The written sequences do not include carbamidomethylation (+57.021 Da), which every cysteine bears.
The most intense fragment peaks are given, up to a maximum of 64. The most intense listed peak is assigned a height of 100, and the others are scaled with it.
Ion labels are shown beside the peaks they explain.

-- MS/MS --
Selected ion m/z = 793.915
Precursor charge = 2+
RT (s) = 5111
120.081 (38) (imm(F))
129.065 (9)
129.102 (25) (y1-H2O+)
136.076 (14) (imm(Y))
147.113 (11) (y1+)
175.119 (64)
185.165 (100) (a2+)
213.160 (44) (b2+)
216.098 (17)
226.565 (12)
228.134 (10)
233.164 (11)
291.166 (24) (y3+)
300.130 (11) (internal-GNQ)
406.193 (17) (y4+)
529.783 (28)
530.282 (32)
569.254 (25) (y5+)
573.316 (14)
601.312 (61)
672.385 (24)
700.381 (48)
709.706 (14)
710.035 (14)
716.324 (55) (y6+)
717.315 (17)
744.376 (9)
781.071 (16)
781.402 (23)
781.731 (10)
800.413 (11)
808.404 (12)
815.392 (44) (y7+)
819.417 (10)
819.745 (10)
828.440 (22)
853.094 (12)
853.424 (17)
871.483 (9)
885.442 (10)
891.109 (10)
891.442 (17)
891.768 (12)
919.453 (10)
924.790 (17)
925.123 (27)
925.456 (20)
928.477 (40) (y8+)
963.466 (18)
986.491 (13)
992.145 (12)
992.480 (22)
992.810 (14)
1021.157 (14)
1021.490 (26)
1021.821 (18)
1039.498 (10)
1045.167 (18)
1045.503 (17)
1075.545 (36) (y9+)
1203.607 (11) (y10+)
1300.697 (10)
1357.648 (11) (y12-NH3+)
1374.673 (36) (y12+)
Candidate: IVGNQFLVFYDGSK
Probability correct: 0.99
Molecular formula: C75H111N17O21; Calculated monoisotopic mass: 1585.8140 Da; Share of listed intensity explained: 39%; Bond coverage: 10 of 13; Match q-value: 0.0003; Organism: Fervidobacterium pennivorans; Precursor neutral mass: 1585.815 Da

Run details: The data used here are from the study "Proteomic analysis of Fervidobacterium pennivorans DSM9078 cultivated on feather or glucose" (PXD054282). Species sampled: Fervidobacterium pennivorans DSM 9078. The sample: strain: DSM 9078; genome: CP003260. The peptides result from digestion with trypsin. Measured on Orbitrap Exploris 480.